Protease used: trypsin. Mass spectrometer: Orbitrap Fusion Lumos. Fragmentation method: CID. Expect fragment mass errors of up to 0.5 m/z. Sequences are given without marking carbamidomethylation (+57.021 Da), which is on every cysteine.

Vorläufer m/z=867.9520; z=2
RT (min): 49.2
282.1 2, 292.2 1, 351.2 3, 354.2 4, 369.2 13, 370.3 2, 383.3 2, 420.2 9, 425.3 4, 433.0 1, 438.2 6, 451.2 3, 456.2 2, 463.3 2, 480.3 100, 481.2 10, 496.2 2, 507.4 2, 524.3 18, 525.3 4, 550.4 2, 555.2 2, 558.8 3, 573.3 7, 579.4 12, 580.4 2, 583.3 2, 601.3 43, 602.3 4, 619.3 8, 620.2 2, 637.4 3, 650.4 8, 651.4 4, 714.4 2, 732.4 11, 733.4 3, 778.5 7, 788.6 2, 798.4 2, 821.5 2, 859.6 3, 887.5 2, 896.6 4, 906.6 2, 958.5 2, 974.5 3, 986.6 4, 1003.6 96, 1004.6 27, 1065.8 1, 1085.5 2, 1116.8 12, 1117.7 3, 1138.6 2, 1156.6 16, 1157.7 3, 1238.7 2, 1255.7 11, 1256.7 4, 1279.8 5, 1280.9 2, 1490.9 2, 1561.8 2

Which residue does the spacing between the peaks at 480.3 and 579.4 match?
Spacing 99.1 -> valine (V), residue mass 99.1.

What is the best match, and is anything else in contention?
[Gln->pyro-Glu]-QAVSSYLPQQAVPHAR
Conf.: firm

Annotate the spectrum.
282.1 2 none, 292.2 1 none, 351.2 3 b4-H2O, 354.2 4 none, 369.2 13 b4, 370.3 2 b4 isotope, 383.3 2 y3, 420.2 9 none, 425.3 4 none, 433.0 1 none, 438.2 6 b5-H2O, 451.2 3 none, 456.2 2 b5, 463.3 2 y4-NH3, 480.3 100 y4, 481.2 10 y4 isotope, 496.2 2 none, 507.4 2 none, 524.3 18 none, 525.3 4 none, 550.4 2 none, 555.2 2 none, 558.8 3 y10++, 573.3 7 none, 579.4 12 y5, 580.4 2 y5 isotope, 583.3 2 none, 601.3 43 b6-H2O, 602.3 4 none, 619.3 8 b6, 620.2 2 b6 isotope, 637.4 3 none, 650.4 8 y6, 651.4 4 y6 isotope, 714.4 2 b7-H2O, 732.4 11 b7, 733.4 3 b7 isotope, 778.5 7 y7, 788.6 2 none, 798.4 2 none, 821.5 2 none, 859.6 3 none, 887.5 2 none, 896.6 4 none, 906.6 2 y8, 958.5 2 none, 974.5 3 none, 986.6 4 y9-NH3, 1003.6 96 y9, 1004.6 27 y9 isotope, 1065.8 1 none, 1085.5 2 b10, 1116.8 12 y10, 1117.7 3 y10 isotope, 1138.6 2 b11-H2O, 1156.6 16 b11, 1157.7 3 b11 isotope, 1238.7 2 b12-NH3, 1255.7 11 b12, 1256.7 4 b12 isotope, 1279.8 5 y11, 1280.9 2 y11 isotope, 1490.9 2 none, 1561.8 2 none

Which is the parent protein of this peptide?
Aminopeptidase N (L860_00670, A0A9X5R3L7), residues 615 to 630; it is shared, with other genes numbering 1.

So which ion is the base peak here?
m/z 480.3 is y4: the last 4 residues (PHAR), charge 1+.